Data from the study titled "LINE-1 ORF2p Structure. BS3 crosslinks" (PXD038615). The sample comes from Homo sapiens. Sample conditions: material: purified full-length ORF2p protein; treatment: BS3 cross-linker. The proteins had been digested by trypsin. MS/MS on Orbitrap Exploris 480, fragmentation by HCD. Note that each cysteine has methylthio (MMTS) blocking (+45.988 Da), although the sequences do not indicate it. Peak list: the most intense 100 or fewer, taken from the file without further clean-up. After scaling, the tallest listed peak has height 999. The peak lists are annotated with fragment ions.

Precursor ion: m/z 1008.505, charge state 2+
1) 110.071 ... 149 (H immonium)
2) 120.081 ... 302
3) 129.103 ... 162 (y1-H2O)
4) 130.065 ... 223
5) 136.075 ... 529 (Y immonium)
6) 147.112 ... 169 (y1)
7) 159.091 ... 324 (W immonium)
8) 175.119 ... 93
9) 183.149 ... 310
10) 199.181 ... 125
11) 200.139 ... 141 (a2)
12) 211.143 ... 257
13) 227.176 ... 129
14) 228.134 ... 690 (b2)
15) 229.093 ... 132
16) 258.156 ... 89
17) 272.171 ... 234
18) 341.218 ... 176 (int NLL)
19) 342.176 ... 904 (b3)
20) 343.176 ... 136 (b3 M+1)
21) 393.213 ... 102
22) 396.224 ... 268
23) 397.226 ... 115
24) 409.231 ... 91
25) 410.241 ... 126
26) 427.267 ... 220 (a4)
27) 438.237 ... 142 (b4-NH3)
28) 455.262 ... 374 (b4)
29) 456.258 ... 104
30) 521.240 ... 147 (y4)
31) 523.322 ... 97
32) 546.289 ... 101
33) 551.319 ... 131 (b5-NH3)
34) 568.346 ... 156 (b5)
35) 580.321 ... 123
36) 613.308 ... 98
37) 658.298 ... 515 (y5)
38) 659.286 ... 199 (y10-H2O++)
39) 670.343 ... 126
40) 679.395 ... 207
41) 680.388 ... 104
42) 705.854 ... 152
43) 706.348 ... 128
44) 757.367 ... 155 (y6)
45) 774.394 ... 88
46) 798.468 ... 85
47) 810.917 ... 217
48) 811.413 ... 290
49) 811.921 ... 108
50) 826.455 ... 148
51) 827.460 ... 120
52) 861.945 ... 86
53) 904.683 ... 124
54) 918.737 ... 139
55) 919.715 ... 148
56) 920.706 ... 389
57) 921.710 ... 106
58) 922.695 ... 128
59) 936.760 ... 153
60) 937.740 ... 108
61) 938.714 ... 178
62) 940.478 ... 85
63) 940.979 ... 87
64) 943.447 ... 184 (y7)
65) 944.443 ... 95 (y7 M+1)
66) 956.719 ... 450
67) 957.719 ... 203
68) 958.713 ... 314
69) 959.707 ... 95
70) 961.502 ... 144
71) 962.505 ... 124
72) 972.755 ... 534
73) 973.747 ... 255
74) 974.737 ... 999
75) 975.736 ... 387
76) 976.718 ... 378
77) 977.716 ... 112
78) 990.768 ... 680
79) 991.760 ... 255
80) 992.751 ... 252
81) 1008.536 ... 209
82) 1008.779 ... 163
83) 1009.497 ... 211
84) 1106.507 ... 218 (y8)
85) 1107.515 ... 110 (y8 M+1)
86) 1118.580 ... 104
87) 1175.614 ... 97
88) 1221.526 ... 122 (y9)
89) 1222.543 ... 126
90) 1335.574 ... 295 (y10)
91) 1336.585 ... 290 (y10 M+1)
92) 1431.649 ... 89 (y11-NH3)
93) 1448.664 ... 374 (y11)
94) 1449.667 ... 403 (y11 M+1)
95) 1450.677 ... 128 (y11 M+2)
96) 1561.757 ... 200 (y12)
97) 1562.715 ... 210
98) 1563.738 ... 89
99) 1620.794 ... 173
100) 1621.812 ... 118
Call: LNNLLLNDYWVHNEMK 99%
Elemental formula: C91H138N24O26S; Cleavages seen: 12 of 15; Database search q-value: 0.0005; Protein match: LINE-1 retrotransposable element ORF2 protein (O00370); Protein positions: 252-267; Measured neutral mass: 2014.995 Da; Stretches of unproven order: L1-N2, N13-M15